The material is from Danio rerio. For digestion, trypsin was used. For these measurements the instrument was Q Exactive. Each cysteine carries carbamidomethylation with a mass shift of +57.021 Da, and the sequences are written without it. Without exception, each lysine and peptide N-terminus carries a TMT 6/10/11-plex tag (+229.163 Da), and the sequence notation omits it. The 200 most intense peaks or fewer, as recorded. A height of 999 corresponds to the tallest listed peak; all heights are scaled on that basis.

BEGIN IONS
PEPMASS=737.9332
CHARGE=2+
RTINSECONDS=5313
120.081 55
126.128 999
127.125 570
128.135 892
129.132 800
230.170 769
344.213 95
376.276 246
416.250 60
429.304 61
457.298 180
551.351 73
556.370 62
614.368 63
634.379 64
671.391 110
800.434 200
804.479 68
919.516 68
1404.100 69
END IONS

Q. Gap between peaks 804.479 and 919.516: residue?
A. Subtraction gives 115.037, which matches the residue mass of aspartate (D) (115.027).

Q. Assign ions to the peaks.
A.
mz,ion
126.128,tag reporter
128.135,tag reporter
129.132,tag reporter
230.170,cleaved tag
127.125,tag reporter
376.276,y1
800.434,b5
457.298,b2
671.391,b4
344.213,b1
919.516,y5
804.479,y4
556.370,b3
429.304,a2

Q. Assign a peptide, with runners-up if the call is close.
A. NLVDEWLK (very strong)